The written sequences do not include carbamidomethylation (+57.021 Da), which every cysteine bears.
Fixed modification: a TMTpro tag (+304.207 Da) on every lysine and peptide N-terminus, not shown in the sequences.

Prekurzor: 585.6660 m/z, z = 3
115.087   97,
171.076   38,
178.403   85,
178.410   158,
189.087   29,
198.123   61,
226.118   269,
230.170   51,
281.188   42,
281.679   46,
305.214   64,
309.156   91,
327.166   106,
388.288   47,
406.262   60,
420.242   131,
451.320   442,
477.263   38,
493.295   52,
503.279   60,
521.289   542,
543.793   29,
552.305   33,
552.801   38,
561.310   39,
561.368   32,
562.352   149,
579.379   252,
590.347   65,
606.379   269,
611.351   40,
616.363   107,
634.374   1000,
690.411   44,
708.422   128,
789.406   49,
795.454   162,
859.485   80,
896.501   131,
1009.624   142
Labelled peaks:
mz,ion
171.076,internal TS-H2O
189.087,internal TS
198.123,internal PQ-CO
226.118,internal PQ
281.679,y2-NH3^2
305.214,tag ion
309.156,internal PQT-H2O
327.166,internal PQT
420.242,b1
451.320,y1
493.295,a2
503.279,b2-H2O
521.289,b2
552.305,y7-H2O^2
552.801,y7-NH3^2
561.310,y7^2
561.368,y2-H2O
562.352,y2-NH3
579.379,y2
606.379,a3
616.363,b3-H2O
634.374,b3
690.411,y3-H2O
708.422,y3
795.454,y4
859.485,b5
896.501,y5
Suggested sequence: DTIPQTSEQK
P(correct): 0.99
Modified residues: only the fixed ones; Theoretical neutral mass: 1753.9707 Da; Precursor error: +3.1 ppm; Matched intensity: 83%; Backbone bonds with an ion: 8 of 9; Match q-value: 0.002; Protein match: Synergin gamma (SYNRG, Q9UMZ2); Organism: Homo sapiens; Observed mass: 1753.976 Da; Residues whose order the peaks leave open: P4-Q5

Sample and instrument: The biological source of the sample is Homo sapiens. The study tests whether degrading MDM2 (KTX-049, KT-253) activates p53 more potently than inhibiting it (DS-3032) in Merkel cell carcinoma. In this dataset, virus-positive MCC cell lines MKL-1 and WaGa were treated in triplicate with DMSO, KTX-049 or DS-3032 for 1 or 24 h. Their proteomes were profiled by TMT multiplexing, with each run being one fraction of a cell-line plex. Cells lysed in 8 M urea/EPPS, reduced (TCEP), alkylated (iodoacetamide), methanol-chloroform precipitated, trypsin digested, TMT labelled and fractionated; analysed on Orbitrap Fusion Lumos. Proteins were proteolysed with trypsin. MS2 spectra: HCD, acquired on Orbitrap Fusion Lumos.